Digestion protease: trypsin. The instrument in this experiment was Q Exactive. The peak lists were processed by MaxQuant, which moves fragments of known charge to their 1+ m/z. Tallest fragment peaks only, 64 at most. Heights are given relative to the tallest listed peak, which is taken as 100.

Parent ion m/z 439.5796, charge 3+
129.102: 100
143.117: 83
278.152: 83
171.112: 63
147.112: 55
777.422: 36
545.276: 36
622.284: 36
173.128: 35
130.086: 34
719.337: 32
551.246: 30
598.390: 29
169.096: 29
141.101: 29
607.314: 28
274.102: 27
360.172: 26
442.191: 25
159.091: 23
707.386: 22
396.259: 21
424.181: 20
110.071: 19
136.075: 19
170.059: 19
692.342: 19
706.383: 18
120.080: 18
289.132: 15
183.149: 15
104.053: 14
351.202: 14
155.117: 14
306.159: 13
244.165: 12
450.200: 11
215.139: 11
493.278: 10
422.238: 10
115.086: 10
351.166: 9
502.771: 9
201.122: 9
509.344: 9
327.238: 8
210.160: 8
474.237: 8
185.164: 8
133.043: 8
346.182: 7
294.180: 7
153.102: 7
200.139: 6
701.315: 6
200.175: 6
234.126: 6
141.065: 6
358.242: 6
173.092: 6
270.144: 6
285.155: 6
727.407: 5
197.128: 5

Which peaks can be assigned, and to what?
y1 (147.112) | y2 (278.152) | y4 (450.200) | y5 (551.246) | y6 (622.284) | y7 (719.337) | y7++ (360.172) | b3 (327.238) | b6 (598.390) | y1-H2O (129.102) | y1-NH3 (130.086) | y7-H2O++ (351.166) | b2-H2O (210.160) | b3-H2O++ (155.117) | b5-H2O (509.344) | a2 (200.175) | internal-PAT (270.144) | internal-TGD (274.102) | internal-PATGD (442.191) | imm M (104.053)

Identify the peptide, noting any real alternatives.
KVVISAPATGDMK (very high)

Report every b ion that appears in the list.
b3 and b6.